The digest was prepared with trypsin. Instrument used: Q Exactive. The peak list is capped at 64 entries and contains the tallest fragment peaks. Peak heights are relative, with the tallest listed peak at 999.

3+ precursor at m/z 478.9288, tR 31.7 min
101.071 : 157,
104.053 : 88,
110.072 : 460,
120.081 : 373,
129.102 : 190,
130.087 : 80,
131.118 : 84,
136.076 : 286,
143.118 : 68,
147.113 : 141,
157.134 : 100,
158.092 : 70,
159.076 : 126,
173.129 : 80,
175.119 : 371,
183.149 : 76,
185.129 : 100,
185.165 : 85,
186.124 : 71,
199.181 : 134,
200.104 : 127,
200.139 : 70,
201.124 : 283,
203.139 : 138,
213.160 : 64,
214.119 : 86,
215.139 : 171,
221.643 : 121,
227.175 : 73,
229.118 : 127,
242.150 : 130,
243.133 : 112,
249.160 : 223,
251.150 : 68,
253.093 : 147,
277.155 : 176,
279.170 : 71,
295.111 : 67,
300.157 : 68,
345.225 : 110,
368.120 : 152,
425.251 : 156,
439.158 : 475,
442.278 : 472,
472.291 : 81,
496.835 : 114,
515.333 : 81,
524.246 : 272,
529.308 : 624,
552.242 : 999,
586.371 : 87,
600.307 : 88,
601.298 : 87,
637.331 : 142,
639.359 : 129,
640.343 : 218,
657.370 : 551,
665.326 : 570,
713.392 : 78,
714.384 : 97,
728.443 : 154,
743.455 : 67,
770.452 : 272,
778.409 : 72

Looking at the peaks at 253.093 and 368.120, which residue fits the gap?
Here the gap is 115.027, a match for aspartate (D) with its residue mass of 115.027.

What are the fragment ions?
y1 +R = 175.119 | y3 +GL = 345.225 | y4 +P = 442.278 | y4++ = 221.643 | y5 +S = 529.308 | y6 +Q = 657.370 | y7 +L = 770.452 | b2 +HD = 253.093 | b3 +D = 368.120 | b4 +A = 439.158 | b5 +L = 552.242 | b6 +I = 665.326 | b7 +L = 778.409 | y1-NH3 = 158.092 | y4-NH3 = 425.251 | y6-H2O = 639.359 | y6-NH3 = 640.343 | a5 = 524.246 | a6 = 637.331 | int. AL-CO = 157.134 | int. AL = 185.129 | int. LI-CO = 199.181 | int. LI = 227.175 | int. LQ = 242.150 | int. DAL = 300.157 | imm(Q) = 101.071 | imm(H) = 110.072

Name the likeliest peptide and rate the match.
HDDALILQSPGLR
Probability: 99%

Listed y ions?
y1, y3, y4, y5, y6 and y7.

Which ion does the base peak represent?
The signal at m/z 552.242 corresponds to b5, namely the first 5 residues (HDDAL), charge 1+.